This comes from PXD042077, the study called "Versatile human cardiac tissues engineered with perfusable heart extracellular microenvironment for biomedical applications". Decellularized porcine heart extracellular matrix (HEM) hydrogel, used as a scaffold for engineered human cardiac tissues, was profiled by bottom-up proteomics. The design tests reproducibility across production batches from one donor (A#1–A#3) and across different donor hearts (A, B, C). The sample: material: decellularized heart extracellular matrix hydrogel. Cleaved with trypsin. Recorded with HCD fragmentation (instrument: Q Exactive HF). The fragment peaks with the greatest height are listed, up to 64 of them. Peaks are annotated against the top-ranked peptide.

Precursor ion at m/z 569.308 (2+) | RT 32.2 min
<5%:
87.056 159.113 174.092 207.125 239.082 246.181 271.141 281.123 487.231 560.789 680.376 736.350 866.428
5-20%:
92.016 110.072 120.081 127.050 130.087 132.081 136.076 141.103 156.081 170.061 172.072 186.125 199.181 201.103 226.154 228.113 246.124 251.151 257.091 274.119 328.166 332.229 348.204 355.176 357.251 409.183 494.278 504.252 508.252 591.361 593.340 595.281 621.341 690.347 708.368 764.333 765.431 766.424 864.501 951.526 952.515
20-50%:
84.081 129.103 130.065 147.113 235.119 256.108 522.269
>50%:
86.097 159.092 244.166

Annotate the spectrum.
mz,ion
147.113,y1
244.166,y2
357.251,y3
591.361,y5
765.431,y7
864.501,y8
951.526,y9
274.119,b2
129.103,y1-H2O
130.087,y1-NH3
226.154,y2-H2O
256.108,b2-H2O
355.176,b3-H2O
246.124,a2
560.789,precursor-NH3++
207.125,internal PH-CO
235.119,internal PH
251.151,internal HI
348.204,internal PHI
409.183,internal SSPH
84.081,immonium K-NH3
86.097,immonium L/I
110.072,immonium H
159.092,immonium W

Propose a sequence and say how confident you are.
{"WSVSSPHIPK": "99%"}

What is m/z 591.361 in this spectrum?
What appears at m/z 591.361 is y5, namely the last 5 residues (PHIPK), charge 1+.

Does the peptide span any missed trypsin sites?
No.

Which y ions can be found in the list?
y1, y2, y3, y5, y7, y8 and y9.

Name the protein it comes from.
Plasminogen (PLG, P06867), residues 127 to 136 (other genes whose proteins hold it: 25).